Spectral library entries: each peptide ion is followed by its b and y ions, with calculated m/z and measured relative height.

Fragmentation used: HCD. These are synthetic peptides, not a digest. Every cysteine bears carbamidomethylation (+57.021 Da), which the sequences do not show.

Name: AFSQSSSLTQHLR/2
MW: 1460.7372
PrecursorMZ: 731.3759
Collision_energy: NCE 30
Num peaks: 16
175.119 19 y1
219.113 45 b2
288.203 16 y2
306.145 9 b3
425.262 24 y3
514.778 7 y9++
553.320 22 y4
578.807 5 y10++
622.323 42 y11++
654.368 44 y5
767.452 25 y6
854.484 45 y7
941.516 84 y8
1028.548 100 y9
1156.607 15 y10
1243.639 42 y11

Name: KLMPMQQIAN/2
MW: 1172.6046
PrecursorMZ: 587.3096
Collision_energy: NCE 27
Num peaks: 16
133.061 100 y1
204.098 51 y2
242.186 13 b2
317.182 7 y3
365.193 6 b6++
373.227 82 b3
429.222 25 b7++
445.241 8 y4
485.764 19 b8++
521.283 8 b9++
601.320 8 b5
729.379 19 b6
801.392 51 y7
857.437 53 b7
970.521 56 b8
1041.558 41 b9

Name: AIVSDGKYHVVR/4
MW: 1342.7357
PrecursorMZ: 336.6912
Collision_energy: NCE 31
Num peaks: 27
175.119 36 y1
185.128 13 b2
187.132 3 y3++
255.661 17 y4++
274.187 27 y2
284.197 1 b3
286.836 7 y7+++
325.179 1 y8+++
337.193 16 y5++
354.189 4 y9+++
371.229 1 b4
373.256 42 y3
387.212 1 y10+++
401.240 14 y6++
429.751 81 y7++
486.251 3 b9++
486.256 3 b5
487.264 34 y8++
510.315 80 y4
530.780 100 y9++
580.315 6 y10++
585.319 2 b11++
673.378 89 y5
801.473 4 y6
858.494 11 y7
973.521 2 y8
1060.553 1 y9

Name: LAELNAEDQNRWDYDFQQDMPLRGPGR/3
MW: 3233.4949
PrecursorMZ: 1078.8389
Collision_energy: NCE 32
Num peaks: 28
175.119 9 y1
185.128 18 b2
271.662 3 y5++
314.171 18 b3
329.193 4 y3
376.730 10 y7++
386.215 16 y4
427.255 4 b4
442.250 100 y8++
499.764 4 y9++
563.793 2 y10++
612.335 2 b6
627.807 2 b11++
627.822 2 y11++
701.356 59 y12++
752.453 4 y7
758.870 2 y13++
840.402 31 y14++
856.405 2 b8
883.493 7 y8
897.915 3 y15++
990.940 3 b16++
990.955 3 y16++
1190.056 5 y19++
1425.151 2 b23++
1453.662 3 b24++
1555.714 12 b13
1833.804 10 b15

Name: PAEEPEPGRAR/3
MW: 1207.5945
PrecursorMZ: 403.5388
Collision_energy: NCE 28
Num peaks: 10
169.097 13 b2
175.119 3 y1
278.669 38 y5++
298.140 7 b3
391.717 42 y7++
427.182 8 b4
456.238 17 y8++
520.760 56 y9++
556.278 100 y10++
782.427 2 y7

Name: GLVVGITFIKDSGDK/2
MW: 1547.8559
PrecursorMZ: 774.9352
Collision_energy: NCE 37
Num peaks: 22
147.113 10 y1
171.113 63 b2
262.140 5 y2
270.181 100 b3
319.161 5 y3
369.250 4 b4
406.193 42 y4
426.271 10 b5
455.237 4 y8++
505.761 10 y9++
521.220 44 y5
590.814 15 y11++
640.348 15 y12++
649.315 60 y6
689.882 2 y13++
762.399 35 y7
909.468 36 y8
1010.515 72 y9
1123.599 14 y10
1143.677 1 b11
1180.621 68 y11
1279.689 28 y12

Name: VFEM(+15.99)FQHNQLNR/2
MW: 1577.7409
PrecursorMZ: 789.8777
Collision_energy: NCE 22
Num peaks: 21
175.119 24 y1
247.144 13 b2
289.162 17 y2
402.246 22 y3
523.222 15 b4
530.305 18 y4
602.288 58 y9++
644.347 58 y5
666.809 100 y10++
670.291 8 b5
740.344 51 y11++
798.349 23 b6
909.465 29 y7
935.408 22 b7
1049.451 16 b8
1056.533 35 y8
1177.510 13 b9
1203.569 9 y9
1290.594 16 b10
1332.611 14 y10
1404.636 19 b11

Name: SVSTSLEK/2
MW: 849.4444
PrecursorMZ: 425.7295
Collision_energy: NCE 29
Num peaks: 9
147.113 5 y1
187.108 22 b2
274.140 1 b3
276.155 9 y2
332.679 1 y6++
476.271 9 y4
577.319 7 y5
664.351 100 y6
763.420 1 y7

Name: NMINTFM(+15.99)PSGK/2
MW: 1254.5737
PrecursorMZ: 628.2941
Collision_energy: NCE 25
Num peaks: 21
147.113 1 y1
204.134 5 y2
246.091 78 b2
291.166 1 y3
359.175 51 b3
388.219 42 y4
392.189 1 y7++
449.210 1 y8++
473.218 4 b4
505.752 10 y9++
535.254 11 y5
571.273 4 y10++
574.265 4 b5
682.323 18 y6
721.334 1 b6
783.371 24 y7
868.369 4 b7
897.413 100 y8
1010.498 66 y9
1052.454 1 b9
1141.538 1 y10

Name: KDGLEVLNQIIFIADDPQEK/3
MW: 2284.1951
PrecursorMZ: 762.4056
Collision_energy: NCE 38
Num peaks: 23
147.113 6 y1
244.129 2 b2
276.155 11 y2
378.219 3 b7++
404.214 4 y3
414.235 3 b4
435.240 5 b8++
499.269 13 b9++
501.267 100 y4
543.277 13 b5
555.811 3 b10++
616.294 14 y5
642.346 32 b6
731.321 12 y6
755.430 21 b7
802.358 33 y7
869.473 11 b8
915.442 17 y8
997.531 30 b9
1062.510 17 y9
1110.615 14 b10
1175.594 7 y10
1223.699 4 b11

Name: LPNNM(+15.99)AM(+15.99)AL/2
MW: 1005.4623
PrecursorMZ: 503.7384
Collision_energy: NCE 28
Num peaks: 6
132.102 78 y1
203.139 77 y2
586.265 28 b5
657.302 100 b6
804.338 74 b7
875.375 37 b8

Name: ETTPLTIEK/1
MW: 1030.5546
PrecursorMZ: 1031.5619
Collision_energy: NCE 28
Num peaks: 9
276.155 5 y2
389.239 14 y3
490.287 37 y4
542.282 7 b5
643.330 12 b6
700.424 100 y6
801.472 13 y7
885.456 10 b8
902.519 7 y8

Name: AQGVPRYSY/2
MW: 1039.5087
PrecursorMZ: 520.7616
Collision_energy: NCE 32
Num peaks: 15
182.081 3 y1
200.103 30 b2
257.124 23 b3
269.113 2 y2
343.169 3 y5++
356.193 2 b4
432.177 1 y3
485.243 1 y8++
588.278 2 y4
609.347 1 b6
685.330 83 y5
784.399 6 y6
841.420 100 y7
859.442 1 b8
969.479 1 y8

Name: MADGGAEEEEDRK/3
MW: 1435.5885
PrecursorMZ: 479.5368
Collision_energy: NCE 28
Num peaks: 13
147.113 7 y1
203.085 18 b2
303.214 8 y2
318.112 4 b3
503.228 4 y8++
531.739 14 y9++
547.283 10 y4
560.249 44 y10++
617.763 99 y11++
653.281 100 y12++
676.326 9 y5
805.369 7 y6
934.411 8 y7